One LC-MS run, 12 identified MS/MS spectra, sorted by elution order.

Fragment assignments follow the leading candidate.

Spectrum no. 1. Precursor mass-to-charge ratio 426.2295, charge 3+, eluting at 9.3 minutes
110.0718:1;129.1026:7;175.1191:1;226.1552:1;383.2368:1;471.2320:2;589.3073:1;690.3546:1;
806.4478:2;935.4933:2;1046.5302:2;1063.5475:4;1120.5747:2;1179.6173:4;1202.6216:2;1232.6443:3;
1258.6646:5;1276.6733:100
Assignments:
m/z 175.1191: y(1) +R
m/z 806.4478: y(7)
m/z 935.4933: y(8) +E
m/z 1063.5475: y(9) +Q
m/z 471.2320: b(4)
m/z 589.3073: y(5)-NH3
m/z 690.3546: y(6)-NH3
m/z 1046.5302: y(9)-NH3
m/z 1202.6216: y(10)-NH3
m/z 1276.6733: precursor
Sequence: GRQEVTSRTSR (probable)
PTMs: none | Elemental formula: C49H89N21O19 | Intensity explained: 83% | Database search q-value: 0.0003

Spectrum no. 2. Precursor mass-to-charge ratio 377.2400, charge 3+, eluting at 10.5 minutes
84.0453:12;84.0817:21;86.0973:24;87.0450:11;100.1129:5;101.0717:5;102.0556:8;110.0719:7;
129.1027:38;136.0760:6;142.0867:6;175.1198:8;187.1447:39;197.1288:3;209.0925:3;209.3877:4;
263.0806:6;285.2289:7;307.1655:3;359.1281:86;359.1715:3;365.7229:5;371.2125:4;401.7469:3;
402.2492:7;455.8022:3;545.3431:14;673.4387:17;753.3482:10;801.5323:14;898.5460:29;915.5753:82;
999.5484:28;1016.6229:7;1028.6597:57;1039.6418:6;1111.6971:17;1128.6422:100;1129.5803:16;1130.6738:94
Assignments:
m/z 545.3431: y(4)
m/z 673.4387: y(5) +K
m/z 801.5323: y(6) +K
m/z 915.5753: y(7) +N
m/z 1028.6597: y(8) +L
m/z 898.5460: y(7)-NH3
m/z 197.1288: b(2)-H2O
m/z 187.1447: a(2)
m/z 84.0453: imm(E-H2O)
m/z 84.0817: imm(K-NH3)
m/z 86.0973: imm(L/I)
m/z 102.0556: imm(E)
Sequence: TLNKKKREL (secure)
PTMs: none | Elemental formula: C49H92N16O14 | Intensity explained: 39% | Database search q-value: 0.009

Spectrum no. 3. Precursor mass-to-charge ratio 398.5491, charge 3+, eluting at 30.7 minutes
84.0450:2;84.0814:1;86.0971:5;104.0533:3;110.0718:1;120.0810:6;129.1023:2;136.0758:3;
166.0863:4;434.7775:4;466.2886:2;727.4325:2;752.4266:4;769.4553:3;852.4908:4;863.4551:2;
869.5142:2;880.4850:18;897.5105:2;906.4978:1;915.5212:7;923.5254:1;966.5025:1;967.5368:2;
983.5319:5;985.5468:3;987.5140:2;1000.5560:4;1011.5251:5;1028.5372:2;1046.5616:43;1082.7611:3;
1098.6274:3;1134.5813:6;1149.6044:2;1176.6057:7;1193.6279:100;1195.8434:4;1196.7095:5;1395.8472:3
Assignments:
m/z 166.0863: y(1) +F
m/z 769.4553: b(6)
m/z 897.5105: b(7) +Q
m/z 1028.5372: b(8) +M
m/z 752.4266: b(6)-NH3
m/z 880.4850: b(7)-NH3
m/z 1011.5251: b(8)-NH3
m/z 869.5142: a(7)
m/z 1000.5560: a(8)
m/z 1193.6279: precursor
m/z 84.0450: imm(Q-NH3)
m/z 104.0533: imm(M)
m/z 120.0810: imm(F)
Sequence: RRTQARQMF (probable)
PTMs: none | Elemental formula: C49H84N20O13S | Intensity explained: 55% | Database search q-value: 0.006

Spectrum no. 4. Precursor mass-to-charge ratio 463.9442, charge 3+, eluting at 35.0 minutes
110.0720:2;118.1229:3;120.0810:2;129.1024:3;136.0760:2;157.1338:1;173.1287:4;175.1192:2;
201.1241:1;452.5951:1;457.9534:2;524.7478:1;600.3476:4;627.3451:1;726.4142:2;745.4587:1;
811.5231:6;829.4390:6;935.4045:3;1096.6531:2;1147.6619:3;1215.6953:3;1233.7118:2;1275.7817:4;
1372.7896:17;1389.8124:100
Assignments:
m/z 175.1192: y(1) +R
m/z 600.3476: y(5)
m/z 1096.6531: y(9)
m/z 1215.6953: b(10)
m/z 1389.8124: precursor
m/z 110.0720: imm(H)
Sequence: HRLRNLPTINR (probable)
PTMs: none | Elemental formula: C59H104N24O15 | Intensity explained: 64% | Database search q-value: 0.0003

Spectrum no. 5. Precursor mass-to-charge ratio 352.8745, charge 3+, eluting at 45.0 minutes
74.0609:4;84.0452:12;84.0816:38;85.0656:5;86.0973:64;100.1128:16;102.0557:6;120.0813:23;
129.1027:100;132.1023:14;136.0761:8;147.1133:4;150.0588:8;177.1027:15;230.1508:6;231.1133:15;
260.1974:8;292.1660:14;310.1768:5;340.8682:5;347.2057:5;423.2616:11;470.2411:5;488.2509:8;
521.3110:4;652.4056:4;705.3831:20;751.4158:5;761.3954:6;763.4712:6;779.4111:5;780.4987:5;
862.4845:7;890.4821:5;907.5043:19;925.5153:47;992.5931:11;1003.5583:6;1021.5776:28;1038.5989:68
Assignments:
m/z 132.1023: y(1) +L
m/z 260.1974: y(2) +K
m/z 423.2616: y(3) +Y
m/z 652.4056: y(5) +TK
m/z 780.4987: y(6) +K
m/z 925.5153: b(7)
m/z 763.4712: y(6)-NH3
m/z 488.2509: b(4)-H2O
m/z 779.4111: b(6)-H2O
m/z 907.5043: b(7)-H2O
m/z 102.0557: a(1)
m/z 521.3110: int(KTKY)
m/z 74.0609: imm(T)
m/z 84.0452: imm(E-H2O)
m/z 84.0816: imm(K-NH3)
m/z 86.0973: imm(L/I)
m/z 120.0813: imm(F)
m/z 136.0761: imm(Y)
Sequence: EFKTKYKL (probable) / EFKTKYKI (outside chance)
Leucine and isoleucine cannot be told apart here.
PTMs: none | Elemental formula: C51H81N11O13 | Intensity explained: 44%

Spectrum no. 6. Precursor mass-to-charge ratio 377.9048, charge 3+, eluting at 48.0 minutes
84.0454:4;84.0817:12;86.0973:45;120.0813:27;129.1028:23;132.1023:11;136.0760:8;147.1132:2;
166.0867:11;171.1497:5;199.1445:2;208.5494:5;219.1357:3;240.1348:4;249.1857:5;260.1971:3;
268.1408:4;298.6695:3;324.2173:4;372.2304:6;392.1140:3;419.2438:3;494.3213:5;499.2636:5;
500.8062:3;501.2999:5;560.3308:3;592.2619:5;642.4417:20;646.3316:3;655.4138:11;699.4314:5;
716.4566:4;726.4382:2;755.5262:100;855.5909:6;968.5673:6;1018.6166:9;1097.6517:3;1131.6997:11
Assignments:
m/z 132.1023: y(1) +L
m/z 260.1971: y(2) +K
m/z 560.3308: b(4)
m/z 500.8062: b(8)^2
m/z 268.1408: b(2)-NH3
m/z 726.4382: b(6)-H2O
m/z 372.2304: precursor-NH3^3
m/z 1131.6997: precursor
m/z 84.0454: imm(Q-NH3)
m/z 84.0817: imm(K-NH3)
m/z 86.0973: imm(L/I)
m/z 120.0813: imm(F)
Sequence: QRFKALQKL (probable)
PTMs: none | Elemental formula: C52H90N16O12 | Intensity explained: 33% | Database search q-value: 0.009

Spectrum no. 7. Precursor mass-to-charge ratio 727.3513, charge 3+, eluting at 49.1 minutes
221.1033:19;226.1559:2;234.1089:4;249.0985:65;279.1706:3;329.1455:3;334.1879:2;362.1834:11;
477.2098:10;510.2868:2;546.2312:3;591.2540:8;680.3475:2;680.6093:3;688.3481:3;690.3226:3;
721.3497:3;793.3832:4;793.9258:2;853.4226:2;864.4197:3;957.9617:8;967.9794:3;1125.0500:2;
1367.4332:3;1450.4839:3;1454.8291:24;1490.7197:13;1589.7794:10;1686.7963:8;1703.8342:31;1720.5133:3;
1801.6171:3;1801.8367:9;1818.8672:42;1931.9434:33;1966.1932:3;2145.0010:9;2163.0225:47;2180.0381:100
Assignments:
m/z 234.1089: y(2) +TN
m/z 793.3832: y(7)
m/z 864.4197: y(8) +A
m/z 688.3481: y(13)^2
m/z 1490.7197: y(14) +D
m/z 1589.7794: y(15) +V
m/z 1703.8342: y(16) +N
m/z 1818.8672: y(17) +D
m/z 1931.9434: y(18) +L
m/z 249.0985: b(2) +(-17.03)-QH
m/z 362.1834: b(3) +L
m/z 477.2098: b(4) +D
m/z 591.2540: b(5) +N
m/z 690.3226: b(6) +V
m/z 1686.7963: y(16)-NH3
m/z 1801.8367: y(17)-NH3
m/z 957.9617: y(18)-NH3^2
m/z 221.1033: a(2)
m/z 334.1879: a(3)
m/z 721.3497: precursor-H2O^3
m/z 2180.0381: precursor
m/z 226.1559: int(PK)
m/z 329.1455: int(DNV)
Sequence: (-17.03)-QHLDNVDQTGPKAWKGSTTN (secure)
PTMs: cyclisation to pyroglutamate on the N-terminus | Elemental formula: C93H142N28O33 | Intensity explained: 77% | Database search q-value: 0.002

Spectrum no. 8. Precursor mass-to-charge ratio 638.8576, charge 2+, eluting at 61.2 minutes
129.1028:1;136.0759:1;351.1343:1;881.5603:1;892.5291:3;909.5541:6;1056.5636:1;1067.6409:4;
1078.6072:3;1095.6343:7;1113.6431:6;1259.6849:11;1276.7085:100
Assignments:
m/z 909.5541: b(7)
m/z 1095.6343: b(8) +W
m/z 892.5291: b(7)-NH3
m/z 1078.6072: b(8)-NH3
m/z 881.5603: a(7)
m/z 1067.6409: a(8)
m/z 1276.7085: precursor
m/z 136.0759: imm(Y)
Sequence: RRKAFLHWY (probable)
PTMs: none | Elemental formula: C62H89N19O11 | Intensity explained: 86% | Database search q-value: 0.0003

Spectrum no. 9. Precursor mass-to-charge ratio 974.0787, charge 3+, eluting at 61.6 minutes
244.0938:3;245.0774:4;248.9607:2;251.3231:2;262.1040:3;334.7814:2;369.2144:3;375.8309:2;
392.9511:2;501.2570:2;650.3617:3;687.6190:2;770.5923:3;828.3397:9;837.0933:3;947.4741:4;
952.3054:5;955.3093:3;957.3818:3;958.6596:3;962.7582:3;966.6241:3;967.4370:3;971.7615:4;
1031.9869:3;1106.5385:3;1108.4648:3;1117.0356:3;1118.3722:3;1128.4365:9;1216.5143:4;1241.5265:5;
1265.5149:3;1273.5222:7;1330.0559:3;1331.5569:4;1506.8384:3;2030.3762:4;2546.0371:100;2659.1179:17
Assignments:
m/z 262.1040: y(2) +QD
m/z 828.3397: b(6)
m/z 957.3818: b(7) +E
m/z 1128.4365: b(9) +GN
m/z 1241.5265: b(10) +I
m/z 1108.4648: b(18)^2
m/z 2546.0371: b(21) +QSD
m/z 1273.5222: b(21)^2
m/z 2659.1179: b(22) +L
m/z 1330.0559: b(22)^2
m/z 244.0938: y(2)-H2O
m/z 245.0774: y(2)-NH3
m/z 1331.5569: y(11)-H2O
Sequence: FRYDMDEGNINSEEEETRQSDLQD (probable)
PTMs: none | Elemental formula: C118H178N34O51S | Intensity explained: 68% | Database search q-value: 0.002

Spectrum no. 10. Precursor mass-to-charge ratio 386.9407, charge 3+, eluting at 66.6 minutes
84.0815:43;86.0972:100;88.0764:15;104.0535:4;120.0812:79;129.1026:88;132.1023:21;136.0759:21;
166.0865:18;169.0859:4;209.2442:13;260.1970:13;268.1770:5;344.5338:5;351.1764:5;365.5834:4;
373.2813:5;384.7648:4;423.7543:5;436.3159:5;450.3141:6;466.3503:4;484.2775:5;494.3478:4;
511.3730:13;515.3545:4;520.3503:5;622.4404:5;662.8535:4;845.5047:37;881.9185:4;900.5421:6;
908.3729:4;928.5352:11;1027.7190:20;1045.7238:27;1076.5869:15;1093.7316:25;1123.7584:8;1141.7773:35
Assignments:
m/z 132.1023: y(1) +L
m/z 260.1970: y(2) +K
m/z 373.2813: y(3) +L
m/z 520.3503: y(4) +F
m/z 511.3730: b(4)
m/z 450.3141: b(7)^2 +KFL
m/z 1027.7190: b(8) +K
m/z 268.1770: b(2)-NH3
m/z 494.3478: b(4)-NH3
m/z 622.4404: b(5)-NH3
m/z 384.7648: b(6)-H2O^2
m/z 84.0815: imm(K-NH3)
m/z 86.0972: imm(L/I)
m/z 120.0812: imm(F)
Sequence: KRILKFLKL (secure)
PTMs: none | Elemental formula: C57H103N15O10 | Intensity explained: 46% | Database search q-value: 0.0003

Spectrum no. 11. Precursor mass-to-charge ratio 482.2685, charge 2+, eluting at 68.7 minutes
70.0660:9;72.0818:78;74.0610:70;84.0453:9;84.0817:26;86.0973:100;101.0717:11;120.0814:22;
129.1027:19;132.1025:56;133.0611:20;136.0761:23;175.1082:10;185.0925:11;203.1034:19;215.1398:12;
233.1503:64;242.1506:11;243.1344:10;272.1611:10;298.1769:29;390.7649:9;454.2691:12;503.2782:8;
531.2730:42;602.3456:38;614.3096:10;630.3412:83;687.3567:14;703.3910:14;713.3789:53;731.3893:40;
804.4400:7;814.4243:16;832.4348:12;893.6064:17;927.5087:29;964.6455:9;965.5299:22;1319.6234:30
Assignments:
m/z 132.1025: y(1) +L
m/z 233.1503: y(2) +T
m/z 531.2730: b(5)
m/z 630.3412: b(6) +V
m/z 731.3893: b(7) +T
m/z 832.4348: b(8) +T
m/z 215.1398: y(2)-H2O
m/z 713.3789: b(7)-H2O
m/z 814.4243: b(8)-H2O
m/z 503.2782: a(5)
m/z 602.3456: a(6)
m/z 703.3910: a(7)
m/z 804.4400: a(8)
m/z 175.1082: int(TT-CO)
m/z 185.0925: int(TT-H2O)
m/z 203.1034: int(TT)
m/z 72.0818: imm(V)
m/z 74.0610: imm(T)
m/z 86.0973: imm(L/I)
Sequence: GRCTLVTTL (secure)
PTMs: none | Elemental formula: C40H74N12O13S | Intensity explained: 68% | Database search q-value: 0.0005

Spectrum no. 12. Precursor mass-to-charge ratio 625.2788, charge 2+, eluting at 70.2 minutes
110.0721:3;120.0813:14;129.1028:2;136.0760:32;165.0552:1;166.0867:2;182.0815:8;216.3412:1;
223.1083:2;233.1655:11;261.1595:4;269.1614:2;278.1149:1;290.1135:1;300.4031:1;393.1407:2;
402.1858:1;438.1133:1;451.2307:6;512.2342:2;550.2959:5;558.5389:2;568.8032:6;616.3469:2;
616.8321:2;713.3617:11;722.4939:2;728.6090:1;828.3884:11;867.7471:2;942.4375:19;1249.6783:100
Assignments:
m/z 166.0867: y(1) +F
m/z 451.2307: y(3) +RE
m/z 550.2959: y(4) +V
m/z 713.3617: y(5) +Y
m/z 828.3884: y(6) +D
m/z 942.4375: y(7) +N
m/z 290.1135: b(3)-H2O
m/z 393.1407: int(YND)
m/z 120.0813: imm(F)
m/z 136.0760: imm(Y)
Sequence: GSYNDYVREF (secure)
PTMs: none | Elemental formula: C56H76N14O19 | Intensity explained: 40% | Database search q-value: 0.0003

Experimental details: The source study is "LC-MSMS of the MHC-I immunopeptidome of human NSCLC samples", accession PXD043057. The sample originates from Homo sapiens. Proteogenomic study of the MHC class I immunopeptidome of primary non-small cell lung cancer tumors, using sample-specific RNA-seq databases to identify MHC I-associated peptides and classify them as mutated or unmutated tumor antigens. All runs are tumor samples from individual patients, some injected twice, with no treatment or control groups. The sample: material: lung tumor tissue; clinical group: non-small cell lung carcinoma; extract: MHC class I immunoprecipitation (W6/32), eluted peptides. The peptides were analyzed without enzymatic digestion. Analysis was carried out on orbitrap.